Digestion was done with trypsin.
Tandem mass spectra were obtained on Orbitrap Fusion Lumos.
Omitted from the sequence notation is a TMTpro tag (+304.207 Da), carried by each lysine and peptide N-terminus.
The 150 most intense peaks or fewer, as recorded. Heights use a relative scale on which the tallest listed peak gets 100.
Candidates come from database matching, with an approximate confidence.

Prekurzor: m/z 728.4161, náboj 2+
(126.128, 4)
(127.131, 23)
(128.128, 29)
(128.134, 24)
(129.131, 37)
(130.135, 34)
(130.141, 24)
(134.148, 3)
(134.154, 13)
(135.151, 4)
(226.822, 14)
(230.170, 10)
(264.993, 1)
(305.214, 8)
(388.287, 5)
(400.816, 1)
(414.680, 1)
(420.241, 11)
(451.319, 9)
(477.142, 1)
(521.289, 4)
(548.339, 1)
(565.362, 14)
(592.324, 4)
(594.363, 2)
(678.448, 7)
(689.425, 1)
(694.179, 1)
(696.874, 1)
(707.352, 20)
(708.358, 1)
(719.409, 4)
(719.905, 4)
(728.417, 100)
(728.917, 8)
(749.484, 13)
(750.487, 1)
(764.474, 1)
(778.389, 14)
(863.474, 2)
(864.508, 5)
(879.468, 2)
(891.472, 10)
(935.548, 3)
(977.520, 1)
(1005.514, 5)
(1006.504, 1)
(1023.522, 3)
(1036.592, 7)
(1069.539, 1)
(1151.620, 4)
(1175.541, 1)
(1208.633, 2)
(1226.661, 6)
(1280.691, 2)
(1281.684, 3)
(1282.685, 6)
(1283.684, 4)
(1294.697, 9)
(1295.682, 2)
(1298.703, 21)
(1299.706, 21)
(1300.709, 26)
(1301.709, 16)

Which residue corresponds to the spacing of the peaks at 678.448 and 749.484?
Peak-to-peak difference 71.036; matches alanine (A), residue mass 71.037.

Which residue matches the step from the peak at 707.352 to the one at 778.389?
Peak-to-peak difference 71.037; matches alanine (A), residue mass 71.037.

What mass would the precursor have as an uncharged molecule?
With 1.00728 as the proton mass, (m/z − 1.00728) × 2 = 1454.818 Da.

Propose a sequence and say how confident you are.
DTADALNK, 0.99

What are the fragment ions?
451.319: y1+; 565.362: y2+; 678.448: y3+; 749.484: y4+; 864.508: y5+; 935.548: y6+; 1036.592: y7+; 420.241: b1+; 521.289: b2+; 592.324: b3+; 707.352: b4+; 778.389: b5+; 891.472: b6+; 1005.514: b7+; 548.339: y2-NH3+; 863.474: a6+; 977.520: a7+; 719.409: prec-H2O++; 719.905: prec-NH3++; 728.417: prec++; 305.214: intact tag; 126.128: reporter ion; 127.131: reporter ion; 128.128: reporter ion; 128.134: reporter ion; 129.131: reporter ion; 130.135: reporter ion; 130.141: reporter ion; 134.148: reporter ion; 134.154: reporter ion; 135.151: reporter ion; 708.358: b4+ isotope; 728.917: prec++ isotope; 750.487: y4+ isotope

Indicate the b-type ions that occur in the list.
b1, b2, b3, b4, b5, b6 and b7.

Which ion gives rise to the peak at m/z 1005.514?
That peak, m/z 1005.514, is b7+: the first 7 residues (DTADALN), charge 1+.